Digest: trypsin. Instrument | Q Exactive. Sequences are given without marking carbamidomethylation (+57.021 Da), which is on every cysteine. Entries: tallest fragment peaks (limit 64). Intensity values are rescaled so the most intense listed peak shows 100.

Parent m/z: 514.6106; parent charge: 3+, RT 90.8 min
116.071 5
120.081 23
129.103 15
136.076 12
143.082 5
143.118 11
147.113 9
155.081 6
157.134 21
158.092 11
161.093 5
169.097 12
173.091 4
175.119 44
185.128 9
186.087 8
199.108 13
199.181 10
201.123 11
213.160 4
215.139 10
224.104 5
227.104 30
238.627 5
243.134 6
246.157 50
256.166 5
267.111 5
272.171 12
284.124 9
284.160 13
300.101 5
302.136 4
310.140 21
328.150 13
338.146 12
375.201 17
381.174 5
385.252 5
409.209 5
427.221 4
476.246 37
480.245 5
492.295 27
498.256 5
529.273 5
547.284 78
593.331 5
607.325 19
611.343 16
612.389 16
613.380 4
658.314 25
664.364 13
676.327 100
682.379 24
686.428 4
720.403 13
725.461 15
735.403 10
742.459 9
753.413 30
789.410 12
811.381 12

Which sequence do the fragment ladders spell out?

Precursor m/z 514.6106, charge 3+, neutral mass 1540.810 Da.

y series read C-terminus first; origin at water plus a proton (19.018):
y1 175.119: +156.101 = R
y2 246.157: +71.038 = A
y3 375.201: +129.044 = E
y4 476.246: +101.045 = T
y5 547.284: +71.038 = A
y6 676.327: +129.043 = E
y7 789.410: +113.083 = L/I
The whole peptide (MH+) lies 752.41 above the last y ion, matching an unread stretch

b ladder (N-terminus first), start = proton (1.007):
b2 169.097: +168.090 = tentatively A + P, order unknown
b(n) 498.256: +329.159 = an unread stretch
b(n) 611.343: +113.087 = L/I
b(n) 682.379: +71.036 = A
b(n) 753.413: +71.034 = A

What the steps support is [168.090][329.159]LAALEATEAR; they leave the rest open. I and L are not distinguished.

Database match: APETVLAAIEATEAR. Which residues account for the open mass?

168.090: AP, 168.090 by calculation
329.159: ETV, 329.159 by calculation
The peptide's calculated mass is 1540.810 Da.

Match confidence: 99%
Peak annotations: {"175.119": "y1 +R", "246.157": "y2 +A", "375.201": "y3 +E", "476.246": "y4 +T", "238.627": "y4(2+)", "547.284": "y5 +A", "676.327": "y6 +E", "789.410": "y7 +I", "169.097": "b2 +AP", "498.256": "b5 +ETV", "611.343": "b6 +L", "682.379": "b7 +A", "753.413": "b8 +A", "158.092": "y1-17", "529.273": "y5-18", "658.314": "y6-18", "381.174": "b4-18", "480.245": "b5-18", "593.331": "b6-18", "664.364": "b7-18", "735.403": "b8-18", "143.082": "int. AA", "155.081": "int. AT-18", "157.134": "int. LA-28", "173.091": "int. AT", "185.128": "int. LA", "199.108": "int. PE-28", "201.123": "int. TV", "213.160": "int. VL", "215.139": "int. IE-28", "227.104": "int. PE", "243.134": "int. IE", "256.166": "int. LAA", "284.124": "int. EAT-18", "302.136": "int. EAT", "310.140": "int. PET-18", "328.150": "int. PET", "427.221": "int. PETV"}